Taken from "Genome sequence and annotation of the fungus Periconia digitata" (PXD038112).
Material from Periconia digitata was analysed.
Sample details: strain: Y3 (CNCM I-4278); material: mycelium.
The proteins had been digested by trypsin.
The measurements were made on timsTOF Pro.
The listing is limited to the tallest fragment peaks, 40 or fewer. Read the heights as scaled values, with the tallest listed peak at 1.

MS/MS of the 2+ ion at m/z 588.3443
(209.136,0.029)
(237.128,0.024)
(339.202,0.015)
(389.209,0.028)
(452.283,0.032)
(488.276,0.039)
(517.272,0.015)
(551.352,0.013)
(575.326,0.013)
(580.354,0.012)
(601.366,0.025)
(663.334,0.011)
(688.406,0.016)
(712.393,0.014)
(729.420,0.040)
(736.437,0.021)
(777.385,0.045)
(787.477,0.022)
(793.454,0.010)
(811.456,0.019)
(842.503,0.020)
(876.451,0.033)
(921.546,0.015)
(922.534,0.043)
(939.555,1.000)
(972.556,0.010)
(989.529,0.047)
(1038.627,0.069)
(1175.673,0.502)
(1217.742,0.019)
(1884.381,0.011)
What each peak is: a2 at 209.136, internal-PLQ at 339.202, y4 at 389.209, internal-PLQL at 452.283, y5 at 488.276, internal-PLQLV at 551.352, b5 at 575.326, y6 at 601.366, b6 at 688.406, y7-NH3 at 712.393, y7 at 729.420, b7 at 787.477, y8 at 842.503, y9-NH3 at 922.534, y9 at 939.555, b9 at 972.556, y10 at 1038.627, precursor at 1175.673
Peptide call: HVPLQLVGQGK (confident, 99%)
Modifications: none; Molecular formula: C53H90N16O14; Precursor error: -7.0 ppm; Intensity explained: 87%; Taxon: Periconia digitata; Neutral mass: 1174.674 Da; Residues whose order the peaks leave open: G8-Q9, G10-K11